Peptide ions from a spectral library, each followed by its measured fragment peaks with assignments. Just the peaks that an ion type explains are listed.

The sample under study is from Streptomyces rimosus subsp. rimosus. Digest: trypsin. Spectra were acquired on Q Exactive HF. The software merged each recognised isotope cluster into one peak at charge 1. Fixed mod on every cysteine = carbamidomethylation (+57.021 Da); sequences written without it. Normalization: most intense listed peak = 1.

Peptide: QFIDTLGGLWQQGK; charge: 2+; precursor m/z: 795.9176
x = 120.081 relInt = 0.24 label = F immonium, x = 129.103 relInt = 0.15 label = y1-H2O, x = 130.087 relInt = 0.05 label = y1-NH3, x = 147.113 relInt = 0.10 label = y1, x = 159.092 relInt = 0.15 label = W immonium, x = 171.113 relInt = 0.06 label = int(LG), x = 186.089 relInt = 0.07 label = int(QG), x = 186.123 relInt = 0.06 label = y2-H2O
x = 187.144 relInt = 0.07 label = int(TL-CO), x = 197.129 relInt = 0.05 label = int(TL-H2O), x = 199.071 relInt = 0.04 label = int(DT-H2O), x = 201.123 relInt = 0.07 label = int(ID-CO), x = 204.135 relInt = 0.25 label = y2, x = 215.140 relInt = 0.06 label = int(TL), x = 217.082 relInt = 0.13 label = int(DT), x = 228.135 relInt = 0.04 label = int(LGG)
x = 229.118 relInt = 0.13 label = int(ID), x = 248.140 relInt = 0.60 label = a2, x = 258.124 relInt = 0.29 label = b2-H2O, x = 259.108 relInt = 0.08 label = b2-NH3, x = 276.135 relInt = 0.44 label = b2, x = 312.155 relInt = 0.21 label = int(IDT-H2O), x = 314.182 relInt = 0.12 label = y3-H2O, x = 330.167 relInt = 0.09 label = int(IDT)
x = 332.194 relInt = 0.28 label = y3, x = 371.208 relInt = 0.10 label = b3-H2O, x = 372.192 relInt = 0.20 label = b3-NH3, x = 389.219 relInt = 0.20 label = b3, x = 442.241 relInt = 0.12 label = y4-H2O, x = 443.225 relInt = 0.29 label = y4-NH3, x = 460.253 relInt = 0.24 label = y4, x = 486.235 relInt = 0.18 label = b4-H2O
x = 487.221 relInt = 0.07 label = b4-NH3, x = 587.284 relInt = 0.09 label = b5-H2O, x = 588.267 relInt = 0.23 label = b5-NH3, x = 629.305 relInt = 0.05 label = y5-NH3, x = 646.331 relInt = 0.43 label = y5, x = 700.370 relInt = 0.04 label = b6-H2O, x = 757.397 relInt = 0.04 label = b7-H2O, x = 759.421 relInt = 0.09 label = y6
x = 814.412 relInt = 0.06 label = b8-H2O, x = 815.399 relInt = 0.05 label = b8-NH3, x = 816.437 relInt = 0.26 label = y7, x = 856.439 relInt = 0.12 label = y8-NH3, x = 873.458 relInt = 1.00 label = y8, x = 927.496 relInt = 0.11 label = b9-H2O, x = 986.544 relInt = 0.34 label = y9, x = 1087.592 relInt = 0.30 label = y10
x = 1185.603 relInt = 0.05 label = y11-NH3, x = 1202.620 relInt = 0.44 label = y11, x = 1241.636 relInt = 0.06 label = b11-H2O, x = 1315.704 relInt = 0.33 label = y12
P(correct): 99%